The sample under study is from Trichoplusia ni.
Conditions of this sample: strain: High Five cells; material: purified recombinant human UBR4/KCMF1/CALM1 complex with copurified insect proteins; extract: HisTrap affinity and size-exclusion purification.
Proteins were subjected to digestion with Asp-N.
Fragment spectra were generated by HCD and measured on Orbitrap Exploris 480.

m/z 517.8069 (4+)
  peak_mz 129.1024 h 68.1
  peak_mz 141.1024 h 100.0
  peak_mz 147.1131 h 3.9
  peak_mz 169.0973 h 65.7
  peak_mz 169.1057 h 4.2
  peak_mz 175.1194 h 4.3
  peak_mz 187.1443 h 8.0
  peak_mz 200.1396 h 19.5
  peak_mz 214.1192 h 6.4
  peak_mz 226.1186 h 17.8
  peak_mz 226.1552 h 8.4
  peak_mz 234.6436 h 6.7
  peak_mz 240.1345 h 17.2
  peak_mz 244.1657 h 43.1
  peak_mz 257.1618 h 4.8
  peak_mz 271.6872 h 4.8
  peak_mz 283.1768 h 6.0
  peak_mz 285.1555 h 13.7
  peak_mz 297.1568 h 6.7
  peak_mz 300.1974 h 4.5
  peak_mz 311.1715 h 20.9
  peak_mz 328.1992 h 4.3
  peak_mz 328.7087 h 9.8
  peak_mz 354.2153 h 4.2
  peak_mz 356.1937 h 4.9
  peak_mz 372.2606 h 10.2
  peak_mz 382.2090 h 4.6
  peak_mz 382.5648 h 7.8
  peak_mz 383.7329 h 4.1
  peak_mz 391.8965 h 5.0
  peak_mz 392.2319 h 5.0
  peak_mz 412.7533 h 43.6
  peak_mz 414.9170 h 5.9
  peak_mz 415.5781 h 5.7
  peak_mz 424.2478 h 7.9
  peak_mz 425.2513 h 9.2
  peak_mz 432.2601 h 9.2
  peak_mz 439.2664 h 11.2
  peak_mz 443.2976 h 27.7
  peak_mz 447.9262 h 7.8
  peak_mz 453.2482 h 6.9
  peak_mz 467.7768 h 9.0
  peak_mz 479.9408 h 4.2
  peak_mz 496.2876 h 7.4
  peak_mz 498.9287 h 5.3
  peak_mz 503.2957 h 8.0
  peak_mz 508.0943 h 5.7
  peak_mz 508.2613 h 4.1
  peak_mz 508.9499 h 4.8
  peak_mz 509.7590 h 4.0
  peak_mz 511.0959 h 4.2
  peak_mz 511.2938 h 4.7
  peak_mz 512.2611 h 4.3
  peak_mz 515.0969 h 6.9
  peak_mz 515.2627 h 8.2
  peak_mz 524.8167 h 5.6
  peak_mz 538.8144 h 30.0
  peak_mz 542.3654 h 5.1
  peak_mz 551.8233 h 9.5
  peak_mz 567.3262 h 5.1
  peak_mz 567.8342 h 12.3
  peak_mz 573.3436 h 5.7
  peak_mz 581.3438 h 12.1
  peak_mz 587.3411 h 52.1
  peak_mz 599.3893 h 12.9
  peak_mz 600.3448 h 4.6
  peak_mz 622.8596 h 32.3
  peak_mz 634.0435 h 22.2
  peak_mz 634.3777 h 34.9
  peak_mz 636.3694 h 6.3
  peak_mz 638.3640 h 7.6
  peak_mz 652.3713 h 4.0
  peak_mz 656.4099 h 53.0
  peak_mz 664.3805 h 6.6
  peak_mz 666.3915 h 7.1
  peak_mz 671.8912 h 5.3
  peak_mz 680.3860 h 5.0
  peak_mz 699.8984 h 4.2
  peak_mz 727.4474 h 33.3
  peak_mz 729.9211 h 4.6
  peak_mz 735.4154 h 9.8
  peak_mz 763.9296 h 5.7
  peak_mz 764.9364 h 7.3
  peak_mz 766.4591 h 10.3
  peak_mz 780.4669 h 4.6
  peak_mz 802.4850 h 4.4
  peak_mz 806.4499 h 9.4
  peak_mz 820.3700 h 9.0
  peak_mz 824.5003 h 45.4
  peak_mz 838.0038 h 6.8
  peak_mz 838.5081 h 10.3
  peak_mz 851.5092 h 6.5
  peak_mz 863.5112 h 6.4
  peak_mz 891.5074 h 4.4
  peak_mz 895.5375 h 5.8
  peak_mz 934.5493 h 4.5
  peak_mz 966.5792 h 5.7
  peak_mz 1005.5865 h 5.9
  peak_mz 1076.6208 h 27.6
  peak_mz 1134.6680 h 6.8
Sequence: APPQAKAAAKPAAAPAGGVAKPK
Estimated probability: 99%
Mods: none | Error: +1.5 ppm | Share of listed intensity explained: 75% | Cleavages seen: 19 of 22 | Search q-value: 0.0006 | Protein: Large ribosomal subunit protein eL6 (LOC113503104, A0A7E5WJ27) | Position in protein: 2-24 | Neutral mass: 2067.198 Da | Cleavage: one end was not made by the enzyme | Order taken from the database: P3-Q4, K6-A7, P11-A12
Annotation:
| m/z | ion |
|---|---|
| 147.1131 | y(1) |
| 244.1657 | y(2) |
| 372.2606 | y(3) |
| 443.2976 | y(4) |
| 542.3654 | y(5) |
| 271.6872 | y(5)++ |
| 599.3893 | y(6) |
| 300.1974 | y(6)++ |
| 656.4099 | y(7) |
| 328.7087 | y(7)++ |
| 727.4474 | y(8) |
| 824.5003 | y(9) |
| 412.7533 | y(9)++ |
| 895.5375 | y(10) |
| 966.5792 | y(11) |
| 1134.6680 | y(13) |
| 567.8342 | y(13)++ |
| 802.4850 | y(18)++ |
| 838.0038 | y(19)++ |
| 634.0435 | y(21)+++ |
| 666.3915 | y(22)+++ |
| 169.0973 | b(2) |
| 664.3805 | b(7) |
| 735.4154 | b(8) |
| 806.4499 | b(9) |
| 934.5493 | b(10) |
| 467.7768 | b(10)++ |
| 551.8233 | b(12)++ |
| 587.3411 | b(13)++ |
| 391.8965 | b(13)+++ |
| 622.8596 | b(14)++ |
| 415.5781 | b(14)+++ |
| 447.9262 | b(15)+++ |
| 763.9296 | b(18)++ |
| 129.1024 | y(1)-H2O |
| 226.1552 | y(2)-H2O |
| 729.9211 | y(17)-NH3++ |
| 141.1024 | a(2) |
| 200.1396 | internal AK |
| 214.1192 | internal AAA |
| 226.1186 | internal PQ |
| 240.1345 | internal PAA |
| 285.1555 | internal AGGV |
| 297.1568 | internal PQA |
| 311.1715 | internal PAAA |
| 328.1992 | internal QAK |
| 382.2090 | internal PAGGV |
| 425.2513 | internal PQAK |
| 453.2482 | internal PAGGVA |
| 496.2876 | internal PQAKA |
| 567.3262 | internal PQAKAA |
| 392.2319 | b(13)+++ isotope |
| 634.3777 | y(21)+++ isotope |
| 838.5081 | y(19)++ isotope |